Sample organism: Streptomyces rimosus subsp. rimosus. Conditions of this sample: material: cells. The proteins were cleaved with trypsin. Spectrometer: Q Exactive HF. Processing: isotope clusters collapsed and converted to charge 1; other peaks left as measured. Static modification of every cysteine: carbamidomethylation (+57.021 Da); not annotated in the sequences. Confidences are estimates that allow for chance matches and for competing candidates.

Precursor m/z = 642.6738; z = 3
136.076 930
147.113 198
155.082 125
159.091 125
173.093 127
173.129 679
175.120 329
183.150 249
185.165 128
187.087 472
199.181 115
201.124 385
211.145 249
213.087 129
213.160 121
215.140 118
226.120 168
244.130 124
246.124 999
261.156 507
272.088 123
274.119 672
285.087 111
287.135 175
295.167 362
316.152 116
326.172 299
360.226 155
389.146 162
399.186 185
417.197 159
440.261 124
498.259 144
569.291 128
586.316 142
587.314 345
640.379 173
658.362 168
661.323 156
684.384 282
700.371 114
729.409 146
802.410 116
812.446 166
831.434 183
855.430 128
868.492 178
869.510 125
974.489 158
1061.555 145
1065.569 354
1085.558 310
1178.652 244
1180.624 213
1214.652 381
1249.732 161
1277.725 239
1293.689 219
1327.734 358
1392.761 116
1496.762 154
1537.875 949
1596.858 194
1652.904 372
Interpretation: SWDPLLAQDRDGVLVNK, probable
Mods: none
Error: -0.6 ppm
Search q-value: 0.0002
Protein: Pyruvate dehydrogenase E1 component (aceE1, A0ABY3Z6V9)
Taxon: Streptomyces rimosus
Order not shown by the fragments: S1-W2, P4-L5, A7-L14
Interpreted peaks:
  147.11 y1
  159.09 W immonium
  244.13 y2-NH3
  246.12 a2
  261.16 y2
  274.12 b2
  326.17 int(DPL)
  360.23 y3
  389.15 b3
  1214.65 y11
  1327.73 y12
  1537.88 y14
  1652.90 y15